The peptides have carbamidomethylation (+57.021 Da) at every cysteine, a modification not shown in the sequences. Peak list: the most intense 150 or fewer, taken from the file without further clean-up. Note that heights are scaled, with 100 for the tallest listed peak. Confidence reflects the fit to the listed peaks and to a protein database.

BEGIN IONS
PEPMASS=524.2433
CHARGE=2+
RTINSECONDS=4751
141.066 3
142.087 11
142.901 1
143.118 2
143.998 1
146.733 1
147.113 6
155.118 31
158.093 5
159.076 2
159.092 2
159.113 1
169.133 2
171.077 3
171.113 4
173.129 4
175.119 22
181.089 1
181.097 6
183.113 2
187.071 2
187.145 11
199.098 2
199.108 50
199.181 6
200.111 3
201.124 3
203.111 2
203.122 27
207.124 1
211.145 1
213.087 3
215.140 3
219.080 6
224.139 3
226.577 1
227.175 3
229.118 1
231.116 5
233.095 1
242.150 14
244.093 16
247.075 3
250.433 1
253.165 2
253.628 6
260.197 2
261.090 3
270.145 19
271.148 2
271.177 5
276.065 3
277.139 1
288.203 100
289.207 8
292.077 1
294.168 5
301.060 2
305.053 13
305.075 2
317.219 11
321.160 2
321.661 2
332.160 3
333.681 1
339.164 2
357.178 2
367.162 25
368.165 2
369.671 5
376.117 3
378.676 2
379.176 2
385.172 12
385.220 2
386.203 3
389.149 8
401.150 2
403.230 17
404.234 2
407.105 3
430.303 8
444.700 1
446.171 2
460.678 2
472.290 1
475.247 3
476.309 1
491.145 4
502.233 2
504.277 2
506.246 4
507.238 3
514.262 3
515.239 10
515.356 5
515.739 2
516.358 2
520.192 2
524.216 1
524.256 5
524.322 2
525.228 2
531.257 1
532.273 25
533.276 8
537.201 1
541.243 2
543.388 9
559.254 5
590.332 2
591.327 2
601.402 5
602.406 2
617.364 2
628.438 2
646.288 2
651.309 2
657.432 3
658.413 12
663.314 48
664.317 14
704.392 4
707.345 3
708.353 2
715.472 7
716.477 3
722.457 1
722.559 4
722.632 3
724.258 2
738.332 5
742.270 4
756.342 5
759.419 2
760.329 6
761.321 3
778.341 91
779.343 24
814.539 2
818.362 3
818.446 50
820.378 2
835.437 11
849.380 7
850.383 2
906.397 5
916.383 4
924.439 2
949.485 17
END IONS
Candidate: [Formyl]-LGADMEDLR (90%)
Modifications: formylation on the N-terminus
Elemental formula: C42H70N12O17S
Mass error: +1.7 ppm
Bonds covered: 8 of 8
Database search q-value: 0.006
Protein: Apolipoprotein E (Apoe, P08226)
Residues: 114-122
Organism: Mus musculus
Residues the ladder does not order: none
What each peak is: 175.12 -> y1 | 288.20 -> y2 | 403.23 -> y3 | 532.27 -> y4 | 663.31 -> y5 | 332.16 -> y5++ | 778.34 -> y6 | 849.38 -> y7 | 906.40 -> y8 | 142.09 -> b1 | 199.11 -> b2 | 270.15 -> b3 | 385.17 -> b4 | 158.09 -> y1-NH3 | 271.18 -> y2-NH3 | 385.22 -> y3-H2O | 386.20 -> y3-NH3 | 514.26 -> y4-H2O | 646.29 -> y5-NH3 | 760.33 -> y6-H2O | 761.32 -> y6-NH3 | 444.70 -> y8-H2O++ | 181.10 -> b2-H2O | 367.16 -> b4-H2O | 742.27 -> b7-H2O | 171.11 -> a2 | 242.15 -> a3 | 357.18 -> a4 | 515.24 -> precursor-H2O++ | 159.08 -> int. AD-CO | 187.07 -> int. AD | 201.12 -> int. DL-CO | 219.08 -> int. DM-CO | 229.12 -> int. DL | 233.10 -> int. ME-CO | 244.09 -> int. GAD | 247.08 -> int. DM | 261.09 -> int. ME | 376.12 -> int. DME | 491.15 -> int. DMED | 200.11 -> b2 isotope | 271.15 -> b3 isotope | 289.21 -> y2 isotope | 368.17 -> b4-H2O isotope | 404.23 -> y3 isotope | 515.74 -> precursor-H2O++ isotope | 533.28 -> y4 isotope | 664.32 -> y5 isotope | 779.34 -> y6 isotope | 850.38 -> y7 isotope

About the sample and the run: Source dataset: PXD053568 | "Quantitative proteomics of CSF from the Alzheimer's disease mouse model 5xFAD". The sample was prepared from Mus musculus. Recorded for this sample: material: cerebrospinal fluid. The digest was prepared with trypsin. The spectra come from Q Exactive HF, and fragmentation was by HCD.